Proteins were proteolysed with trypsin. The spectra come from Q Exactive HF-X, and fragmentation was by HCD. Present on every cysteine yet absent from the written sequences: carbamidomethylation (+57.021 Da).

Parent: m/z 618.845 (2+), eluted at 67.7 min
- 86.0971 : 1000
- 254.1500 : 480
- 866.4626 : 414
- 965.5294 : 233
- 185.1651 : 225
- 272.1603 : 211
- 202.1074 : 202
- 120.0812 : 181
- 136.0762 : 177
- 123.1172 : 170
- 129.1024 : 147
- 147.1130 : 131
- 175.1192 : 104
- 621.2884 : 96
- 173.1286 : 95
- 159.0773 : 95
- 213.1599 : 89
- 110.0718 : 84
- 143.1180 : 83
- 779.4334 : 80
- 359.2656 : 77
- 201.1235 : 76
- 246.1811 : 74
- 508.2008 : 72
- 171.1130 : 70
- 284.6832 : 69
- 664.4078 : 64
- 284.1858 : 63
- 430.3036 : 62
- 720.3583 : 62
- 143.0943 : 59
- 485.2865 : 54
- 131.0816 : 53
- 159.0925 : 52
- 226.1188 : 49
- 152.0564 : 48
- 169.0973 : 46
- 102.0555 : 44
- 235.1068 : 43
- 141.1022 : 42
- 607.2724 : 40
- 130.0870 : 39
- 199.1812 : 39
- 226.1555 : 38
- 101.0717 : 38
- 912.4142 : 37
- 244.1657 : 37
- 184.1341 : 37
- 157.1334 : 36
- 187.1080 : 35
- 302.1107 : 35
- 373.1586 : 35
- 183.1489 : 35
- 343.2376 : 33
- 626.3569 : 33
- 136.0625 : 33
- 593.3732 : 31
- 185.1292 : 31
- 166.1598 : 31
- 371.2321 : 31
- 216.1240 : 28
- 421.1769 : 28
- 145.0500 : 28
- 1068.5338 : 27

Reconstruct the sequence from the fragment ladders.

The 2+ precursor at m/z 618.845 corresponds to a neutral mass of 1235.675 Da.

The y ladder begins at 19.018 (water plus a proton) and is read from the C-terminus:
y1 147.1130: +128.0952 = K
y2 246.1811: +99.0681 = V
y3 359.2656: +113.0845 = L/I
y4 430.3036: +71.0380 = A
y5 593.3732: +163.0696 = Y
y6 664.4078: +71.0346 = A
y7 779.4334: +115.0256 = D
y8 866.4626: +87.0292 = S
y9 965.5294: +99.0668 = V
Going from the last y ion to the whole peptide (MH+): 271.15 = unidentified residues

b series, N-terminal end first, starting from the mass of a proton (1.007):
b2 159.0773: +158.0700 = a gap (could be A + S, or G + T, in either order)
b3 272.1603: +113.0830 = L/I
b4 371.2321: +99.0718 = V

The steps fix [158.0700]LVSDAYALVK, where a mass stands for residues that they leave open. Each L may be isoleucine.

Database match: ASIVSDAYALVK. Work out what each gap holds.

158.0700 = AS (calculated 158.069)
The peptide's calculated mass is 1235.676 Da.

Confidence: near certain, 99%
What each peak is: Imm-L/I (86.0971); b(3)-H2O (254.1500); y(8) (866.4626); y(9) (965.5294); internal IV-CO (185.1651); b(3) (272.1603); Imm-Y (136.0762); y(1)-H2O (129.1024); y(1) (147.1130); internal SI-CO (173.1286); b(2) (159.0773); internal IV (213.1599); y(7) (779.4334); y(3) (359.2656); internal SI (201.1235); y(2) (246.1811); y(6) (664.4078); y(4) (430.3036); a(2) (131.0816); internal VS-H2O (169.0973); internal AY (235.1068); y(1)-NH3 (130.0870); a(3) (244.1657); internal AL-CO (157.1334); internal VS (187.1080); a(4) (343.2376); y(5) (593.3732); internal AL (185.1292); b(4) (371.2321)